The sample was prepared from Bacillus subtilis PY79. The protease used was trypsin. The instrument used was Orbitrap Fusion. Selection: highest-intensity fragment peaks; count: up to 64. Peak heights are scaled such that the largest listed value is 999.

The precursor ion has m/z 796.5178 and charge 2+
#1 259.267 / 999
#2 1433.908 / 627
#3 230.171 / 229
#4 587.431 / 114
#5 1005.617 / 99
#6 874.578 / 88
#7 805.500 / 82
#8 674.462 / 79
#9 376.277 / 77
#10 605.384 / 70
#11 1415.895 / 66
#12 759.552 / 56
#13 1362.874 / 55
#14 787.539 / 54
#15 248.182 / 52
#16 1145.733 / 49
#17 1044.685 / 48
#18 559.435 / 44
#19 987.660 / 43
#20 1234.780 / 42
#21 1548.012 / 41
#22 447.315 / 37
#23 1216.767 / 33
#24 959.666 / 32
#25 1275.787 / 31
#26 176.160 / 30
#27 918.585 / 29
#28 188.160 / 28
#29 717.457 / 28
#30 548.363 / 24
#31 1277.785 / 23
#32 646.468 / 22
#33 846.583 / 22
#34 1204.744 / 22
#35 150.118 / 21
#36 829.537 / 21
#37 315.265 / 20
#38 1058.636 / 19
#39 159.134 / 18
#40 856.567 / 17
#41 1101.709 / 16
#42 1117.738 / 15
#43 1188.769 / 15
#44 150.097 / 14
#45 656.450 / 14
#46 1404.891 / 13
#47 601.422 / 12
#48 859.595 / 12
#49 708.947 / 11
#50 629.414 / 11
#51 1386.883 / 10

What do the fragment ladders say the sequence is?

Given a precursor m/z of 796.5178 and a charge of 2+, the neutral mass equals 1591.021 Da.

The y ladder begins at 19.018 (water plus a proton) and is read from the C-terminus:
y1 376.277: +357.259 = K(+229.16)
y2 447.315: +71.038 = A
y3 548.363: +101.048 = T
y4 605.384: +57.021 = G
y6 805.500: +200.116 = a gap, perhaps L/I + S, or T + V
y7 918.585: +113.085 = L/I
y8 1005.617: +87.032 = S
Last y -> MH+ (whole peptide): 586.41 = K(+229.16) with the terminal +229.16

Here is the b series, read from the N-terminus and starting from a proton (1.007):
b1 587.431: +586.424 = K(+229.16) with the terminal +229.16
b2 674.462: +87.031 = S
b3 787.539: +113.077 = L/I
b4 874.578: +87.039 = S
b5 987.660: +113.082 = L/I
b6 1044.685: +57.025 = G
b7 1145.733: +101.048 = T
b8 1216.767: +71.034 = A
From the last b ion to the whole peptide (MH+ - H2O): 357.25 = K(+229.16)

[TMT6plex]-K[TMT6plex]SISLGTAK[TMT6plex] matches; calculated mass 1591.028 Da. The mass differences alone cannot distinguish L from I.

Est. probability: 0.99
Matched peaks: intact tag at 230.171 | b1 at 587.431 | y8 at 1005.617 | b4 at 874.578 | y6 at 805.500 | b2 at 674.462 | y1 at 376.277 | y4 at 605.384 | a3 at 759.552 | b3 at 787.539 | b7 at 1145.733 | b6 at 1044.685 | a1 at 559.435 | b5 at 987.660 | y2 at 447.315 | b8 at 1216.767 | a5 at 959.666 | y7 at 918.585 | y3 at 548.363 | a2 at 646.468 | a4 at 846.583 | b4-H2O at 856.567 | a7 at 1117.738 | a8 at 1188.769 | b2-H2O at 656.450